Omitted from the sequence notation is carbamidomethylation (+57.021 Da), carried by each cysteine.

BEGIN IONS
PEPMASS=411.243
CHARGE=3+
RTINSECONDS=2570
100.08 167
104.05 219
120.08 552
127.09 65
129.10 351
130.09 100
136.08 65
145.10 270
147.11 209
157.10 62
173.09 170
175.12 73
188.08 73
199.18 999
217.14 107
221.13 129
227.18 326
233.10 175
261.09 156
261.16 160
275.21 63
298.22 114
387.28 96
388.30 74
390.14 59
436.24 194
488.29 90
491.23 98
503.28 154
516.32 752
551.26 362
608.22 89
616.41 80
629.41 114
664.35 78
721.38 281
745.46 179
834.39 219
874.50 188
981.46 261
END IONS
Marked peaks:
ion	m/z
y1 +K	147.11
y2 +K	275.21
y3 +L	388.30
y5 +VE	616.41
y6 +E	745.46
y7 +E	874.50
y8^2 +M	503.28
b2 +LI	227.18
y1-H2O	129.10
y1-NH3	130.09
a2	199.18
internal-MEE	390.14
imm. M	104.05
Candidate: LIMEEVELKK (0.99)
Molecular formula: C55H98N12O17S
Monoisotopic mass: 1230.6894 Da
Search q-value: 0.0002
Neutral mass: 1230.707 Da
Order not fixed by the main ion series: V6-E7

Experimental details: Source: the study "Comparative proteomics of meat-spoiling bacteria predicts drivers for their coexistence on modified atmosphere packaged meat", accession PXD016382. Sample details: material: bacterial cells; medium: meat simulation medium; time: exponential growth phase. Proteolysis: trypsin. Spectra from Q Exactive HF-X, fragmentation method HCD.